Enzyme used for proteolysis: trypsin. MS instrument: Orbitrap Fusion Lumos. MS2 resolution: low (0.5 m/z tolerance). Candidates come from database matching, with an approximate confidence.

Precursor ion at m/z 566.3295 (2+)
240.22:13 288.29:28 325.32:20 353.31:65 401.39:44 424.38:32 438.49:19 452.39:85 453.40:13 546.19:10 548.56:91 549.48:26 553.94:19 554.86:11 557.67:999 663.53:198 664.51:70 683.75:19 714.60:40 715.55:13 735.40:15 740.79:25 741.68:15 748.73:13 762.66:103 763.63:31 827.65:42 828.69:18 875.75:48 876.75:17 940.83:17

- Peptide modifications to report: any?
  No.

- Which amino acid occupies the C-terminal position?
  Arginine [R].

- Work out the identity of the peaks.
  {"parent-H2O++": 557.67, "y5": 663.53, "y6": 762.66, "y4": 548.56, "b4-NH3": 452.39, "y5 isotope": 664.51, "b3-NH3": 353.31, "y7": 875.75, "y3": 401.39, "b7-NH3": 827.65, "b6-NH3": 714.60, "y6 isotope": 763.63, "y2": 288.29, "y4 isotope": 549.48, "b7-NH3 isotope": 828.69, "y7 isotope": 876.75, "b6-NH3 isotope": 715.55, "b4-NH3 isotope": 453.40}

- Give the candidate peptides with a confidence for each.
  QQIVDFILR
Estimated probability: 0.99

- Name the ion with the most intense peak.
  m/z: 557.67 | Ion: parent-H2O++ | Description: the whole peptide after loss of water